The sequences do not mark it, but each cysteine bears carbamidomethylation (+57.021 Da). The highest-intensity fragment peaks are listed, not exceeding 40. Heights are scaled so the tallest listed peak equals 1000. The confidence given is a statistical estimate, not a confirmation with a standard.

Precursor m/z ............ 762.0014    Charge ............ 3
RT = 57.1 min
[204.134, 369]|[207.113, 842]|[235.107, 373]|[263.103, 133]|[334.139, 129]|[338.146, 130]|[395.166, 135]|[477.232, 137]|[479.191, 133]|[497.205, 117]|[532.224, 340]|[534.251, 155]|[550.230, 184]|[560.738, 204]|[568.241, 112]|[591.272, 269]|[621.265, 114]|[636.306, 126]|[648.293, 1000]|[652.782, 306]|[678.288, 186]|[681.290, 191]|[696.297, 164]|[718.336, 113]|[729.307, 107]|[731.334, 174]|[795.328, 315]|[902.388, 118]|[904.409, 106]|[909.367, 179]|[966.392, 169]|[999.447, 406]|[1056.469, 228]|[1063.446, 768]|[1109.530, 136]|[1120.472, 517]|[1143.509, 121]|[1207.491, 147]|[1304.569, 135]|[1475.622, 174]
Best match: SFFDAAGLGGGPSGPGNM(+15.99)GGGGSEGK (99%)
Calculated mass: 2282.9862 Da
Matched intensity: 90%
Bond coverage: 18 of 25
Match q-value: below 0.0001
Taxon: Sordaria macrospora
Precursor neutral mass: 2282.982 Da
Stretches of unproven order: S1-F2, F3-D4, A6-G7, G22-E24, G25-K26
Identified fragments: y2 (204.134), a2 (207.113), b2 (235.107), int(FD) (263.103), int(FDA) (334.139), y5 (477.232), b4-H2O (479.191), b4 (497.205), y12^2 (532.224), y6 (534.251), b5-H2O (550.230), y13^2 (560.738), b5 (568.241), y7 (591.272), b6-H2O (621.265), y8 (648.293), y15^2 (652.782), b7-H2O (678.288), y16^2 (681.290), b7 (696.297), y18-H2O^2 (729.307), y9-CH4SO (731.334), y9 (795.328), y10 (909.367), y11 (966.392), y12-CH4SO (999.447), y13-CH4SO (1056.469), y12 (1063.446), y13 (1120.472), y14-CH4SO (1143.509), y14 (1207.491), y18 (1475.622)

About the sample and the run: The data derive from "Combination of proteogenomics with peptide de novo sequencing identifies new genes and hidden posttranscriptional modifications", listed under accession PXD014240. Source organism: Sordaria macrospora. Experimental condition: strain: R19027 (wild type); genotype: wild type; genome: PRJNA391581; material: mycelium; time: 7 days; medium: BMM liquid medium; method: trypsin digestion, pH 8. Cleaved with trypsin.